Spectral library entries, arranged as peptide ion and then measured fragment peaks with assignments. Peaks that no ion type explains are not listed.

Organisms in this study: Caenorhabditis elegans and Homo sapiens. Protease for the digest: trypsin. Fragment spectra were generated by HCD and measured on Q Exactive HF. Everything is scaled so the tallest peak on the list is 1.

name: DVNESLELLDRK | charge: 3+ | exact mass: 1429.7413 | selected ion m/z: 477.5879
m/z	Int.	label
102.0555	0.136	Imm-E
129.1022	0.224	y1-H2O
130.0865	0.126	y1-NH3
147.1127	0.209	y1
187.1078	1.000	a2
215.1024	0.088	b2
303.2135	0.093	y2
313.1150	0.079	internal NES-H2O
331.1237	0.041	internal NES
418.2410	0.074	y3
487.2821	0.039	y8++
531.3254	0.112	y4
644.4110	0.129	y5
773.4551	0.145	y6
886.5418	0.060	y7
973.5688	0.119	y8
$$$$
ID confidence: 99%

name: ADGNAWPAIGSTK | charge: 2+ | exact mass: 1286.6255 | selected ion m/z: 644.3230
m/z	Int.	label
129.1027	0.514	y1-H2O
130.0863	0.288	y1-NH3
147.1128	0.545	y1
159.0764	0.158	a2
159.0921	0.202	Imm-W
187.0712	0.207	b2
242.1504	0.108	internal AIG
243.1093	0.120	internal GNA
244.0933	0.163	b3
287.0978	0.116	internal DGN
341.1089	0.127	b4-NH3
358.1355	0.143	b4
392.2137	0.329	y4
429.1749	0.155	b5
505.3022	0.185	y5
673.3882	1.000	y7
859.4642	0.248	y8
$$$$
ID confidence: 99%

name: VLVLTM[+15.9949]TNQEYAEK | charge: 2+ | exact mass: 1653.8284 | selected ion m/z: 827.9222
m/z	Int.	label
129.1024	0.191	y1-H2O
130.0863	0.092	y1-NH3
136.0757	0.197	Imm-Y
147.1130	0.242	y1
185.1649	0.518	a2
187.1437	0.038	internal LT-CO
197.1284	0.084	internal LT-H2O
213.1598	1.000	b2
215.1392	0.094	internal LT
258.1430	0.068	y2-H2O
276.1561	0.051	y2
296.1954	0.041	internal VLT-H2O
312.2281	0.283	b3
314.2081	0.043	internal VLT
347.1931	0.083	y3
372.1487	0.042	internal NQE
510.2561	0.106	y4
881.4014	0.083	y7
982.4456	0.116	y8
1065.4917	0.050	y9-CH4SO
1166.5283	0.126	y10-CH4SO
1279.6144	0.057	y11-CH4SO
1343.6066	0.094	y11
$$$$
ID confidence: 99%